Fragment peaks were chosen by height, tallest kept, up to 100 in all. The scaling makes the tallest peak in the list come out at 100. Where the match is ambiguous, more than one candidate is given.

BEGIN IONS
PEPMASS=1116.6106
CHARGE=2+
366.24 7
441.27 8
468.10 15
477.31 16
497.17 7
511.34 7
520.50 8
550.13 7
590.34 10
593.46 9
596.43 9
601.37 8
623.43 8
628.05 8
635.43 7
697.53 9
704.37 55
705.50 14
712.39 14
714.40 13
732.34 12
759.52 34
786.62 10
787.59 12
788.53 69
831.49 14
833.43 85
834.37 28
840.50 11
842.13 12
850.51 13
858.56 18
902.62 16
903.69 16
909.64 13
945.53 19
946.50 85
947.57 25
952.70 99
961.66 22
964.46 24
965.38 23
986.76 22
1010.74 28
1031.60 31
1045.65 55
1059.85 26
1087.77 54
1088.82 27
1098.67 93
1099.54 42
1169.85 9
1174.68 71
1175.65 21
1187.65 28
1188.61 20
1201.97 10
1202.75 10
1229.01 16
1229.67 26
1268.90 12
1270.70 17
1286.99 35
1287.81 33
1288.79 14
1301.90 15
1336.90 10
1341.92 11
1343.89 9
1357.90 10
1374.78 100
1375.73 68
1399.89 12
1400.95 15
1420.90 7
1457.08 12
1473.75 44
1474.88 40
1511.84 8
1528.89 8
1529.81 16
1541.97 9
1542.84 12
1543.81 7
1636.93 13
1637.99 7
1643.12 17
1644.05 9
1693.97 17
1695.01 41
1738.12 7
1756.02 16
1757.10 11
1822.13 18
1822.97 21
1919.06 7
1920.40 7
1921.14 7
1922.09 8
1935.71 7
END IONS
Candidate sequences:
1. VLVVGAGYVSLEVLENLYER[+10.0083]	0.99
Share of listed intensity explained: 48%
Backbone bonds with an ion: 15 of 19
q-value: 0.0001
Protein match: Coenzyme A disulfide reductase (cdr, A6QFI1)
Organism: Staphylococcus aureus
Precursor neutral mass: 2231.207 Da
Stretches of unproven order: V1-L2, V4-A6, E19-R20
Marked peaks:
477.31: y3
511.34: a6
590.34: y4
596.43: b7
635.43: y10-H2O++
704.37: y5
705.50: y5 13C
759.52: b8
833.43: y6
834.37: y6 13C
840.50: b9-H2O
858.56: b9
945.53: b10
946.50: y7
947.57: y7 13C
1010.74: y18++
1045.65: y8
1174.68: y9
1175.65: y9 13C
1187.65: b12
1188.61: b12 13C
1270.70: y10-NH3
1286.99: b13
1374.78: y11
1375.73: y11 13C
1399.89: b14
1473.75: y12
1474.88: y12 13C
1528.89: b15
1636.93: y13
1637.99: y13 13C
1693.97: y14
1738.12: b17-H2O
1756.02: b17
1757.10: b17 13C
1919.06: b18
1921.14: y17
1922.09: y17 13C

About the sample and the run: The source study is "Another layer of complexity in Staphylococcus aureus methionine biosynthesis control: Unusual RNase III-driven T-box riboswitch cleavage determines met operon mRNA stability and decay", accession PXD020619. The sample under study is from Staphylococcus aureus subsp. aureus str. Newman. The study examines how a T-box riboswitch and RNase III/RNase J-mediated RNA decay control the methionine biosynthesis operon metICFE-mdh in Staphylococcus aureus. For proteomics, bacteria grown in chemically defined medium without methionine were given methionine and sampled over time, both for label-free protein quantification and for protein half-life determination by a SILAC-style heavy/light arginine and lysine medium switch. The sample: strain: Newman; material: cells; medium: chemically defined medium without methionine; treatment: methionine addition after methionine deprivation; dose: 10 mM methionine. Digest: trypsin. The fragment scans are low resolution (about ±0.5 m/z).